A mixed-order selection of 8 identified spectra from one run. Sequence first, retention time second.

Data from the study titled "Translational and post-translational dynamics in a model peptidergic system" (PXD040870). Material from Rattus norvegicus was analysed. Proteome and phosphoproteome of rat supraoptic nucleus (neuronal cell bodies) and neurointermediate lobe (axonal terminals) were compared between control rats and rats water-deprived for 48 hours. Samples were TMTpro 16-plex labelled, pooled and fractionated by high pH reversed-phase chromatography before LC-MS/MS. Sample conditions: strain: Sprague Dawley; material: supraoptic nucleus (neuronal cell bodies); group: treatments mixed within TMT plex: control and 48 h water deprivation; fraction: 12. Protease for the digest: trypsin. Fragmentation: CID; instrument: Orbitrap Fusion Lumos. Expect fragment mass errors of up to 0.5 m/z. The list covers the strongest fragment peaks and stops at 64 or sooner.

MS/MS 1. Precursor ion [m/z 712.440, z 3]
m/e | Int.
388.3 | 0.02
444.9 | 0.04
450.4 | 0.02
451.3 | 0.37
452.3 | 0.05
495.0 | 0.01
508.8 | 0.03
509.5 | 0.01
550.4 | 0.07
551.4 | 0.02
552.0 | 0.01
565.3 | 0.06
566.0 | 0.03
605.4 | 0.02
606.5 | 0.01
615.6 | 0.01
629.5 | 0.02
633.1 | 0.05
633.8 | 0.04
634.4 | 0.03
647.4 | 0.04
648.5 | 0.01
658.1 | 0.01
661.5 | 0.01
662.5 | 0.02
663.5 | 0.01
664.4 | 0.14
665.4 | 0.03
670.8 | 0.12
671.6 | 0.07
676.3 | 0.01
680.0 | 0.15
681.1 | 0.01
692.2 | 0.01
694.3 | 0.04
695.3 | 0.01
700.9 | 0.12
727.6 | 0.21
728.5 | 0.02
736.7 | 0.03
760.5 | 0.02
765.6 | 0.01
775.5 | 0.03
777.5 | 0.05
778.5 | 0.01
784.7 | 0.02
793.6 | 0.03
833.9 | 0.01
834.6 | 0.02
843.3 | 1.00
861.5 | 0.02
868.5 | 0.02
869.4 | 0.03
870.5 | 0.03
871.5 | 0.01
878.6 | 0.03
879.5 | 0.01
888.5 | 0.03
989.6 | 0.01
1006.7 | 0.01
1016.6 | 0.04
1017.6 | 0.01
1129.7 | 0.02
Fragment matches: {"451.3": "y1", "550.4": "y2", "664.4": "y3", "777.5": "y4", "878.6": "y5", "775.5": "b5", "888.5": "b6", "1016.6": "b7", "508.8": "b7^2", "1129.7": "b8", "565.3": "b8^2", "680.0": "b10^2", "736.7": "b11^2", "793.6": "b12^2", "843.3": "b13^2", "647.4": "y3-NH3", "760.5": "y4-NH3", "870.5": "b6-H2O", "670.8": "b10-H2O^2", "727.6": "b11-H2O^2", "634.4": "a4", "452.3": "y1+i", "551.4": "y2+i", "648.5": "y3-NH3+i", "665.4": "y3+i", "778.5": "y4+i", "871.5": "b6-H2O+i", "879.5": "y5+i", "1017.6": "b7+i"}
Assignment: (+304.21)-SVGNLLQLQTLNVK(+304.21)
P(correct): 0.99
Elution time: 111.6 minutes

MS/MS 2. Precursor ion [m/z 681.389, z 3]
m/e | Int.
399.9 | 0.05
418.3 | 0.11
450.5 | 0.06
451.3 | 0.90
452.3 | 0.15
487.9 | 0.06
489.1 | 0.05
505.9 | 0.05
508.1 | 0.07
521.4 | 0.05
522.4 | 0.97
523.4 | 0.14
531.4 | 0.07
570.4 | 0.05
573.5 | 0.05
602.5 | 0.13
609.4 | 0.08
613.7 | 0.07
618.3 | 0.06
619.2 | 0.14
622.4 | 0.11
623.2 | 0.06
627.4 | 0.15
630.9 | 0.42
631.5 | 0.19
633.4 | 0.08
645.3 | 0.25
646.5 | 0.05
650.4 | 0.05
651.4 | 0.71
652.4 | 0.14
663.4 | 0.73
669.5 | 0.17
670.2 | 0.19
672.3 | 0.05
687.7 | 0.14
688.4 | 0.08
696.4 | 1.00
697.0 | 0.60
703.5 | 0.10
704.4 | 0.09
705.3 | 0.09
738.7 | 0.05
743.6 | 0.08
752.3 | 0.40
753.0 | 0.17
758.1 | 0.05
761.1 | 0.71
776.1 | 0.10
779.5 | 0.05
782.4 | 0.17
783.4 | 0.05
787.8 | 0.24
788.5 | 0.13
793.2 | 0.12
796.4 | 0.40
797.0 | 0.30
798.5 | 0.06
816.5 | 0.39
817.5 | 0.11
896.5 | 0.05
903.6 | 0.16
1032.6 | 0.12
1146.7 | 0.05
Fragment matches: {"451.3": "y1", "522.4": "y2", "651.4": "y3", "782.4": "y4", "896.5": "y5", "505.9": "y6^2", "570.4": "y7^2", "418.3": "b1", "531.4": "b2", "602.5": "b3", "703.5": "b4", "816.5": "b5", "903.6": "b6", "1032.6": "b7", "1146.7": "b8", "630.9": "b9^2", "696.4": "b10^2", "761.1": "b11^2", "796.4": "b12^2", "633.4": "y3-H2O", "798.5": "b5-H2O", "523.4": "y2+i", "652.4": "y3+i", "783.4": "y4+i", "817.5": "b5+i"}
Assignment: (+304.21)-ILATLSENNMEAK(+304.21)
P(correct): 0.99
Elution time: 101.9 minutes

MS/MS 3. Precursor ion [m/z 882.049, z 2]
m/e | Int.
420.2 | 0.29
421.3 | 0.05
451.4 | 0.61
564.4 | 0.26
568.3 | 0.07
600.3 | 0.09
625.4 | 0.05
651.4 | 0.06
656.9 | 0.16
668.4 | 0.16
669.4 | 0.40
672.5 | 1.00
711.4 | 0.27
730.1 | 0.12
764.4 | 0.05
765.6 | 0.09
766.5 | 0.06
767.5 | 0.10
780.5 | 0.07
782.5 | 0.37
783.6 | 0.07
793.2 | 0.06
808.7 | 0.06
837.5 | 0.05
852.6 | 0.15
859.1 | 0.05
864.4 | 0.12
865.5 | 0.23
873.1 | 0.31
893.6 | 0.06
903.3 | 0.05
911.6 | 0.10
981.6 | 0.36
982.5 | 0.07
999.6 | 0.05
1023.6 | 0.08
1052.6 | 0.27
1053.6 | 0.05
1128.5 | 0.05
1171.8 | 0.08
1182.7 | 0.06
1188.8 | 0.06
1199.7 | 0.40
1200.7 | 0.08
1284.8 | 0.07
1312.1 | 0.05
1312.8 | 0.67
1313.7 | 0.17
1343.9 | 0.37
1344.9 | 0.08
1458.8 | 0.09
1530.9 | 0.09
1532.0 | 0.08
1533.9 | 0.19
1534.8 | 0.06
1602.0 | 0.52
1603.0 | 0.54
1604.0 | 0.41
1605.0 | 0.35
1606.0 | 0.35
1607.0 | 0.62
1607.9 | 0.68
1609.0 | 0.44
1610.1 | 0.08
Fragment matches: {"451.4": "y1", "564.4": "y2", "711.4": "y3", "782.5": "y4", "911.6": "y5", "1343.9": "y6", "672.5": "y6^2", "420.2": "b1", "852.6": "b2", "981.6": "b3", "1052.6": "b4", "1199.7": "b5", "600.3": "b5^2", "1312.8": "b6", "656.9": "b6^2", "764.4": "y4-H2O", "893.6": "y5-H2O", "1182.7": "b5-NH3", "1171.8": "a5", "1284.8": "a6", "873.1": "parent-H2O^2", "421.3": "b1+i", "783.6": "y4+i", "982.5": "b3+i", "1053.6": "b4+i", "1200.7": "b5+i", "1313.7": "b6+i", "1344.9": "y6+i"}
Assignment: (+304.21)-DK(+304.21)EAFIK(+304.21)
P(correct): 0.99
Elution time: 75.3 minutes

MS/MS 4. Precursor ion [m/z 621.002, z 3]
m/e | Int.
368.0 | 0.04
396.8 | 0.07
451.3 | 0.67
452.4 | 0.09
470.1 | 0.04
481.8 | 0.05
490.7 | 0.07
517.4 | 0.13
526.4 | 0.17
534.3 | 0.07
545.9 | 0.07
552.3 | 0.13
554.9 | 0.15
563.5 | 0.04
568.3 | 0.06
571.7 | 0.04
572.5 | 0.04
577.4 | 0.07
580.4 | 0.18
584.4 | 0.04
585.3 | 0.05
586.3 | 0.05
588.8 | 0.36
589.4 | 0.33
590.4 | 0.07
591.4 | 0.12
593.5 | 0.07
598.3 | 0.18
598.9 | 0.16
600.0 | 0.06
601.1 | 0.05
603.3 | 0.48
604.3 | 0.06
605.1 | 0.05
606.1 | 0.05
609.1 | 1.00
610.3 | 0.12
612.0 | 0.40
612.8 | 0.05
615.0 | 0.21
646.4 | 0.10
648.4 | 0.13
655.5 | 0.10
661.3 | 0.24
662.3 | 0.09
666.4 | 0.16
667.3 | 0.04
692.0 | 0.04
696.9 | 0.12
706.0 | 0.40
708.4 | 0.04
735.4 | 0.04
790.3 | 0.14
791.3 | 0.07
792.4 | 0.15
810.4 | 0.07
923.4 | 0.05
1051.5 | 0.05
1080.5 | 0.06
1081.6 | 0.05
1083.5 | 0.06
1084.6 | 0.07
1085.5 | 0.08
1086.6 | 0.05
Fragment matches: {"451.3": "y1", "552.3": "y2", "609.1": "y3", "666.4": "y4", "810.4": "y6", "577.4": "y11^2", "708.4": "b5", "923.4": "b8", "1051.5": "b10", "526.4": "b10^2", "554.9": "b11^2", "598.3": "b12^2", "706.0": "b15^2", "591.4": "y3-H2O", "648.4": "y4-H2O", "792.4": "y6-H2O", "612.0": "y12-H2O^2", "603.3": "b4-H2O", "517.4": "b10-H2O^2", "589.4": "b12-H2O^2", "646.4": "b14-H2O^2", "696.9": "b15-H2O^2", "655.5": "b14^2 or y13-H2O^2", "615.0": "parent-H2O^3", "452.4": "y1+i", "604.3": "b4-H2O+i", "610.3": "y3+i", "667.3": "y4+i"}
Assignment: (+304.21)-SAASSGGTGAGSGGTK(+304.21)
P(correct): 0.99
Elution time: 31.4 minutes

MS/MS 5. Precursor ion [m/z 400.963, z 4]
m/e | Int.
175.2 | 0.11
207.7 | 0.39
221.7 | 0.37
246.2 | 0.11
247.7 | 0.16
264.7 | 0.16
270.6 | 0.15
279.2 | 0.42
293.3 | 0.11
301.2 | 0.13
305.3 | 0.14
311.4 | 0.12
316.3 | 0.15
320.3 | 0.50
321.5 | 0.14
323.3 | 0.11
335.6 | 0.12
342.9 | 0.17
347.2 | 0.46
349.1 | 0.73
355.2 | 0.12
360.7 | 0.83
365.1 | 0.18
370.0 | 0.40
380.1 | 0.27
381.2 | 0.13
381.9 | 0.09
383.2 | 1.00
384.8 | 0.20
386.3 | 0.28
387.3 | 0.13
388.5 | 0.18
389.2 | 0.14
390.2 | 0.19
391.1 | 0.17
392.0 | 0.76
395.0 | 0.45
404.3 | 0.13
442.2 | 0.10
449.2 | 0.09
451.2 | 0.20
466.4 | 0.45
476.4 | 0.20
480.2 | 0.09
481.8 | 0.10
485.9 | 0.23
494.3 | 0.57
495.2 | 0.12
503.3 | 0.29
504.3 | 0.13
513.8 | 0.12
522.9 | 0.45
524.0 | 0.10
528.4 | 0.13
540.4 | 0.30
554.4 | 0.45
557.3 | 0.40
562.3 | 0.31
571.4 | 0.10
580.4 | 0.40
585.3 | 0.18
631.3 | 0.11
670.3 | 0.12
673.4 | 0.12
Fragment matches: {"175.2": "y1", "246.2": "y2", "347.2": "y3", "494.3": "y4", "631.3": "y5", "316.3": "y5^2", "466.4": "y7^2", "522.9": "y8^2", "349.1": "y8^3", "580.4": "y9^2", "442.2": "b1", "221.7": "b1^2", "557.3": "b2", "279.2": "b2^2", "670.3": "b3", "485.9": "b5^2", "554.4": "b6^2", "370.0": "b6^3", "495.2": "y4+i"}
Assignment: (+304.21)-HDLHYHFTAR
P(correct): 0.99
Elution time: 33.8 minutes

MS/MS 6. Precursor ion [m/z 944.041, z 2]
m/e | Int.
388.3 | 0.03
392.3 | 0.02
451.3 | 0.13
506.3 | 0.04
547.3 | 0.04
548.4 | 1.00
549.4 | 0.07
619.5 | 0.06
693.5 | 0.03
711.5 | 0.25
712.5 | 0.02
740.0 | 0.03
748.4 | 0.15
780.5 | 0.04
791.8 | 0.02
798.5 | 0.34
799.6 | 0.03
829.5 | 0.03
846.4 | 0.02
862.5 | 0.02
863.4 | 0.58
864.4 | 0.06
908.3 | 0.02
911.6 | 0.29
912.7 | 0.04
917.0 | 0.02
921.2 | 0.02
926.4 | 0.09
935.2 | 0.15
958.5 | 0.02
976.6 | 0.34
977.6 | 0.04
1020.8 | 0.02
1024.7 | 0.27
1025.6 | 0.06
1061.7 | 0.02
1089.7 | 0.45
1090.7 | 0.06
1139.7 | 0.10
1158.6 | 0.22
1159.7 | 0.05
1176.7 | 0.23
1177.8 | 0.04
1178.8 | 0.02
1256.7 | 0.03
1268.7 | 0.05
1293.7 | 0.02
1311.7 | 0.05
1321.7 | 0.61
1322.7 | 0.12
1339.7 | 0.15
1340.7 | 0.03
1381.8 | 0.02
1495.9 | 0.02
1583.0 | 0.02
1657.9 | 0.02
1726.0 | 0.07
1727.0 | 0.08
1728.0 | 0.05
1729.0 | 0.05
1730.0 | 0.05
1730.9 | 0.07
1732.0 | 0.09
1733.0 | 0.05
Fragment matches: {"451.3": "y1", "548.4": "y2", "711.5": "y3", "798.5": "y4", "911.6": "y5", "1024.7": "y6", "1139.7": "y7", "1268.7": "y8", "1381.8": "y9", "1495.9": "y10", "392.3": "b1", "506.3": "b2", "619.5": "b3", "748.4": "b4", "863.4": "b5", "976.6": "b6", "1089.7": "b7", "1176.7": "b8", "1339.7": "b9", "693.5": "y3-H2O", "780.5": "y4-H2O", "846.4": "b5-NH3", "958.5": "b6-H2O", "1158.6": "b8-H2O", "1321.7": "b9-H2O", "1061.7": "a7", "1311.7": "a9", "935.2": "parent-H2O^2", "549.4": "y2+i", "712.5": "y3+i", "799.6": "y4+i", "864.4": "b5+i", "912.7": "y5+i", "977.6": "b6+i", "1025.6": "y6+i", "1090.7": "b7+i", "1177.8": "b8+i", "1340.7": "b9+i"}
Assignment: (+304.21)-SNLEDILSYPK(+304.21)
P(correct): 0.99
Elution time: 105.5 minutes

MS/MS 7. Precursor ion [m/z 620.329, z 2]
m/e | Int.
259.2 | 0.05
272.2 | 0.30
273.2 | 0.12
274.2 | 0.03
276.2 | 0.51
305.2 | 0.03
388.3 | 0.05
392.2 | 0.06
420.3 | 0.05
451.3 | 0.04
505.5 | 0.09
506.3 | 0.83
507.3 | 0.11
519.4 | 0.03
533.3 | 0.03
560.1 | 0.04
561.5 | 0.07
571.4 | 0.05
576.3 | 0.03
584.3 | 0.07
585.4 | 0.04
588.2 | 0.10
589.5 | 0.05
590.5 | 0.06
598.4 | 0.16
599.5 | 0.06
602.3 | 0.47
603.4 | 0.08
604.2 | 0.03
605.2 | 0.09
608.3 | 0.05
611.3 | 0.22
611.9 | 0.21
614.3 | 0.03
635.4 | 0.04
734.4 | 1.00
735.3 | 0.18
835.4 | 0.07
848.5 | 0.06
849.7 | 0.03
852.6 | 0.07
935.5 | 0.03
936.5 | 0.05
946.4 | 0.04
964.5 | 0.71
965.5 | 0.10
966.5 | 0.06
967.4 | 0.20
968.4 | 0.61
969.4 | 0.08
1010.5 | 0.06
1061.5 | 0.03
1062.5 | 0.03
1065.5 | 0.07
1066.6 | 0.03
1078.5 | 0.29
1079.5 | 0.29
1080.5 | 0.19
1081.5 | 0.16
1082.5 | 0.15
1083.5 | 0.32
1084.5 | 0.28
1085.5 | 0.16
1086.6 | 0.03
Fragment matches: {"276.2": "y2", "561.5": "y5", "848.5": "y8", "392.2": "b1", "608.3": "b3", "964.5": "b7", "1065.5": "b8", "259.2": "y2-NH3", "272.2": "y5-H2O^2", "614.3": "y6-H2O", "590.5": "b3-H2O", "946.4": "b7-H2O", "936.5": "a7", "611.3": "parent-H2O^2", "965.5": "b7+i", "1066.6": "b8+i"}
Assignment: (+304.21)-SDTAVADTR
P(correct): 0.99
Elution time: 32.3 minutes

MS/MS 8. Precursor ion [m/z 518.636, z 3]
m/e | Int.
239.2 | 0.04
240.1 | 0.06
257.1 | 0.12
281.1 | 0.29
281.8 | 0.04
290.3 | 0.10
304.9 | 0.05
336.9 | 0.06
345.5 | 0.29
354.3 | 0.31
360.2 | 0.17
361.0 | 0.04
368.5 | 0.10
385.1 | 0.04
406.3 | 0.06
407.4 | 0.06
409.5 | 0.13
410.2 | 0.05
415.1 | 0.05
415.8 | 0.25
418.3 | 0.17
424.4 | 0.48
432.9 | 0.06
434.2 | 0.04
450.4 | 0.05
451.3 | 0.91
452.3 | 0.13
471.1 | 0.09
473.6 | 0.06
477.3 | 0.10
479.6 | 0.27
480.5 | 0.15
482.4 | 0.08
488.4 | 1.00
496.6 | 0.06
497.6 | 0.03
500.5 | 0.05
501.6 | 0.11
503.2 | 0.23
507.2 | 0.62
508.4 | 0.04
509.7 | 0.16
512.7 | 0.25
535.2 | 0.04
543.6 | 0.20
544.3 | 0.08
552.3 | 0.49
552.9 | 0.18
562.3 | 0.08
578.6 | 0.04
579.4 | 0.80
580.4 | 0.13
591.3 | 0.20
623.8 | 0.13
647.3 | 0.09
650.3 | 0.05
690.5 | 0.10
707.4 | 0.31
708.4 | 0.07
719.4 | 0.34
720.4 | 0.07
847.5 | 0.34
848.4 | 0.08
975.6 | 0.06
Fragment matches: {"451.3": "y1", "579.4": "y2", "290.3": "y2^2", "707.4": "y3", "354.3": "y3^2", "418.3": "y4^2", "482.4": "y5^2", "406.3": "b1", "477.3": "b2", "591.3": "b3", "719.4": "b4", "360.2": "b4^2", "847.5": "b5", "424.4": "b5^2", "975.6": "b6", "488.4": "b6^2", "552.3": "b7^2", "562.3": "y2-NH3", "512.7": "parent-H2O^3", "452.3": "y1+i", "580.4": "y2+i", "708.4": "y3+i", "720.4": "b4+i", "848.4": "b5+i"}
Assignment: (+304.21)-TANQQQQK(+304.21)
P(correct): 0.99
Elution time: 25.5 minutes